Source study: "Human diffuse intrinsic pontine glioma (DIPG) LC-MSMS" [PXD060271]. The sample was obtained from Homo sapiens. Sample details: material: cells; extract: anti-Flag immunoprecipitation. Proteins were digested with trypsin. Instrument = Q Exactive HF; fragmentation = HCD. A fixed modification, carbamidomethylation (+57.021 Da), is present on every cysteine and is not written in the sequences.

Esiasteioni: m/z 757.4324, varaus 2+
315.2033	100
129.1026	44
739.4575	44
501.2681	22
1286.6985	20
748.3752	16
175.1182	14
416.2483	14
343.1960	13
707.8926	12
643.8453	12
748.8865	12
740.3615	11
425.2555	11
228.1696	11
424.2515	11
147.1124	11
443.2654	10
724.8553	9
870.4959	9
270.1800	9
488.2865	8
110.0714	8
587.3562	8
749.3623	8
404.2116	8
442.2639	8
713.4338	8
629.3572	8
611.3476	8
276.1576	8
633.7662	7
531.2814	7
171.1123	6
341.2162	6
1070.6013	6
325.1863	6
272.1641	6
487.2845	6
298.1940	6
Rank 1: VKSESLIQKPQEK (99%)
Modifications: none
Calculated monoisotopic mass: 1512.8512 Da
Matched intensity: 54%
Cleavages seen: 11 of 12
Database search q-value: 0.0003
Organism: Homo sapiens
Measured neutral mass: 1512.850 Da
Ion assignments: 315.2033 (b3) | 129.1026 (y1-H2O) | 501.2681 (y4) | 1286.6985 (y11) | 707.8926 (y12++) | 643.8453 (y11++) | 228.1696 (b2) | 147.1124 (y1) | 870.4959 (y7) | 404.2116 (y3) | 442.2639 (int SLIQ) | 629.3572 (y5) | 611.3476 (y5-H2O) | 276.1576 (y2) | 531.2814 (b5) | 1070.6013 (y9)